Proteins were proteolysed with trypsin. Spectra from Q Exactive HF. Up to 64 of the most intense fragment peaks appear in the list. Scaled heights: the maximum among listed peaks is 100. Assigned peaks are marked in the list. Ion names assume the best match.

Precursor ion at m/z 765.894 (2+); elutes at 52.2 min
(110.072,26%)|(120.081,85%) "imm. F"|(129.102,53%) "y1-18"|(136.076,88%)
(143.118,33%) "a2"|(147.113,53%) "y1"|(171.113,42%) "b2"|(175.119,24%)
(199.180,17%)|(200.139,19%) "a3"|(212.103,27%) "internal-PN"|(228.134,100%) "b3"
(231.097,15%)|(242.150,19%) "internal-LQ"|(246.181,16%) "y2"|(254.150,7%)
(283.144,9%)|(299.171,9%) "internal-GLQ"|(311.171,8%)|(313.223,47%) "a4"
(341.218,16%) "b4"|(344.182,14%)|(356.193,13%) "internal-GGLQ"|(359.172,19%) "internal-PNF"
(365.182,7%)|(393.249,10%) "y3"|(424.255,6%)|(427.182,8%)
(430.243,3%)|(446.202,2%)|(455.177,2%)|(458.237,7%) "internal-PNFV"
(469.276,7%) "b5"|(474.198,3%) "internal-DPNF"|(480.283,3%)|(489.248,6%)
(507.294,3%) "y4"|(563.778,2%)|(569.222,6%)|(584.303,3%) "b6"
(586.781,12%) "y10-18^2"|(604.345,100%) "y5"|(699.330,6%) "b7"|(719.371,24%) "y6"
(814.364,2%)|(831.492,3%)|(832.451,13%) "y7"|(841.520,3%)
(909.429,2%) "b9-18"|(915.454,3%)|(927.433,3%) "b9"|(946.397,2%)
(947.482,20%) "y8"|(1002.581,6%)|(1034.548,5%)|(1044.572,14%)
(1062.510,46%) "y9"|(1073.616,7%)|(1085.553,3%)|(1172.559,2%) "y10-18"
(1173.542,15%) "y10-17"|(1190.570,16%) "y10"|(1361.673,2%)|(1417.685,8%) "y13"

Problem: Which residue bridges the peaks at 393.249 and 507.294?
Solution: Delta = 114.045; match: asparagine (N) (residue mass 114.043).

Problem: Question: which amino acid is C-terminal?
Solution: K, that is, lysine.

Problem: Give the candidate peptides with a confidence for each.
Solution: IGGLQDDIDPNFVK
Confidence in the match: 0.99